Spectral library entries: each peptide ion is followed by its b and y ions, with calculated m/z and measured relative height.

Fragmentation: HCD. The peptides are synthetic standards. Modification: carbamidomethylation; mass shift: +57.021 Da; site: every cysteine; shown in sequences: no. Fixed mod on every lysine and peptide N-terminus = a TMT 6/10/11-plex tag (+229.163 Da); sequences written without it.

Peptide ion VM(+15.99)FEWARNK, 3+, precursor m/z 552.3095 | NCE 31
329.2386:143 b1
376.2757:143 y1
452.2717:1000 y5 2+
490.3187:286 y2
752.3850:286 b4

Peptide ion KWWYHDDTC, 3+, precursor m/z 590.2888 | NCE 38
179.0485:780 y1
280.0962:220 y2
294.2177:110 b1 2+
387.2574:240 b2 2+
480.2970:930 b3 2+
561.8287:1000 b4 2+
587.4281:110 b1
630.3581:150 b5 2+
647.2090:40 y5
687.8716:180 b6 2+
745.3851:220 b7 2+
773.5074:40 b2
959.5867:50 b3
1122.6500:50 b4

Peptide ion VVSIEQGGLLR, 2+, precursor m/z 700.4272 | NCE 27
329.2386:1000 b1
428.3070:460 b2
515.3300:220 y5
628.4232:130 b4
643.3886:480 y6
757.4657:400 b5
772.4312:140 y7
885.5243:220 b6
972.5472:350 y9
999.5672:130 b8
1071.6157:560 y10
1112.6512:130 b9
1225.7354:80 b10

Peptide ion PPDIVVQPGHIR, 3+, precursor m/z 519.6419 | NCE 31
175.1190:280 y1
213.1346:10 y3 2+
241.6453:10 y4 2+
288.2030:50 y2
290.1717:180 y5 2+
403.7352:20 y7 2+
425.2619:20 y3
482.2834:60 y4
539.3027:330 b3
579.3362:1000 y5
635.3613:30 b10 2+
652.3867:570 b4
691.9033:90 b11 2+
707.3947:200 y6
751.4551:510 b5
806.4631:180 y7
850.5236:130 b6
978.5822:30 b7

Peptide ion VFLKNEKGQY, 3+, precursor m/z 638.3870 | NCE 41
329.2386:1000 b1
473.8281:140 b4 2+
476.3070:750 b2
530.8496:110 b5 2+
589.3911:460 b3
595.3709:290 b6 2+
662.8849:150 y7 2+
719.4269:160 y8 2+
724.4191:560 y4
773.9998:110 b7 2+
792.9611:460 y9 2+
853.4617:210 y5
946.6490:70 b4
967.5046:430 y6
1324.7626:80 y7
1584.9150:90 y9

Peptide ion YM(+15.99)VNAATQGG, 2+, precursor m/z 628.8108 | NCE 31
133.0608:71 y2
261.1194:393 y3
362.1670:196 y4
393.2336:71 b1
433.2041:18 y5
540.2689:304 b2
639.3373:304 b3
753.3802:643 b4
824.4174:875 b5
895.4545:1000 b6
996.5022:411 b7